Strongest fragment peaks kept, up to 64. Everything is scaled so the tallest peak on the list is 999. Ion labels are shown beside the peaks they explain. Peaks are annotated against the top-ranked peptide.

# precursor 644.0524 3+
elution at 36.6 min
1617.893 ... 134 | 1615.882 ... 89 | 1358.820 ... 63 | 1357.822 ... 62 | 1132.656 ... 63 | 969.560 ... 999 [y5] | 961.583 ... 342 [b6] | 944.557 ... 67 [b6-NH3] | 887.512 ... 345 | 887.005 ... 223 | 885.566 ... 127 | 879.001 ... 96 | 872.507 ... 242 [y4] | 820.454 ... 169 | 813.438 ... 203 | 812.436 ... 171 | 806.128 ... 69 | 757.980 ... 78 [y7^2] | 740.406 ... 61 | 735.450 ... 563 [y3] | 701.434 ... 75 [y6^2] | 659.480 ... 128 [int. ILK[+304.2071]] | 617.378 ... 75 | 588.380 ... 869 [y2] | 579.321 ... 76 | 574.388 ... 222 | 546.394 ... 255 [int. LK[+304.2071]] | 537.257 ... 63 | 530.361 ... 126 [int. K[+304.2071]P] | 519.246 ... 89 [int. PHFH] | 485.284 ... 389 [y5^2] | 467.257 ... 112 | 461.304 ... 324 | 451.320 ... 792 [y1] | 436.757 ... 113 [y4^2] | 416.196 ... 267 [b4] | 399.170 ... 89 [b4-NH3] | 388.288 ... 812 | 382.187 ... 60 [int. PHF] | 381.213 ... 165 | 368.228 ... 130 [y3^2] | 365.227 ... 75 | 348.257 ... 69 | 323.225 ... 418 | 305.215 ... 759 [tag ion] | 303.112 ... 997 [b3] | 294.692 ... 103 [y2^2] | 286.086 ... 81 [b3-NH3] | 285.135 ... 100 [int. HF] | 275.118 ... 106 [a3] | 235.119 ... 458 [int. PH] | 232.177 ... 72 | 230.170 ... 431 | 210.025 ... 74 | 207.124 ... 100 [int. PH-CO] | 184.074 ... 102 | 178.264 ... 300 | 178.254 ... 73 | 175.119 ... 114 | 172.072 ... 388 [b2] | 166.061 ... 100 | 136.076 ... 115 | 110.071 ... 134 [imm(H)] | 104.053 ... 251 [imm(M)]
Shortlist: {"NGMILK[+304.2071]PHFHK[+304.2071]": "99%"}
Formula: C77[13C]14H146N20[15N]4O19S; Mass error: +4.4 ppm; Cleavages seen: 9 of 10; Organism: Mus musculus

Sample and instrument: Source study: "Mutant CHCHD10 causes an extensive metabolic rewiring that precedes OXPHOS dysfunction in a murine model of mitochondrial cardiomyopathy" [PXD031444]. Source species: Mus musculus. Recorded for this sample: material: heart. Digestion was done with trypsin. The mass spectrometer used was Orbitrap Fusion Lumos, with HCD as the fragmentation method.